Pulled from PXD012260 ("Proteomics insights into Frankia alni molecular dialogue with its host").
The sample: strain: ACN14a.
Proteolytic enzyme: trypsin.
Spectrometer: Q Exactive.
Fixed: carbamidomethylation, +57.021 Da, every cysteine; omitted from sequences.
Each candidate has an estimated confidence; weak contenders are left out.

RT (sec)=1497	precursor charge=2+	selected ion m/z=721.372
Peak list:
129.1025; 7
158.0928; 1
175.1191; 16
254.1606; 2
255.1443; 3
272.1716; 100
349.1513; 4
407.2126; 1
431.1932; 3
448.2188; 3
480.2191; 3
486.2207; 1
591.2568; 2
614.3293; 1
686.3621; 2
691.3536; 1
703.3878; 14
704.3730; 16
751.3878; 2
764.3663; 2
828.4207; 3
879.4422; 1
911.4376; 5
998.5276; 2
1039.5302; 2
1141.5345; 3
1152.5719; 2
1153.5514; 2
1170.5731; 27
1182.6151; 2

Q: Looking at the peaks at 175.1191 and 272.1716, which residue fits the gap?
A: They sit 97.0525 apart, and that matches proline (P) (residue mass 97.0528).

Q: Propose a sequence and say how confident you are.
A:
1) MKFGVQHGIGDPR - highly likely

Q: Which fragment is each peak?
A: y2+ (272.1716); b11+ (1170.5731); y1+ (175.1191); y2-NH3+ (255.1443); b7+ (828.4207); y2-H2O+ (254.1606); y7+ (751.3878); b11-H2O+ (1152.5719); b9+ (998.5276); y11+ (1182.6151); b11-NH3+ (1153.5514); b6+ (691.3536); y6+ (614.3293); y8+ (879.4422); y1-NH3+ (158.0928); b3+ (407.2126)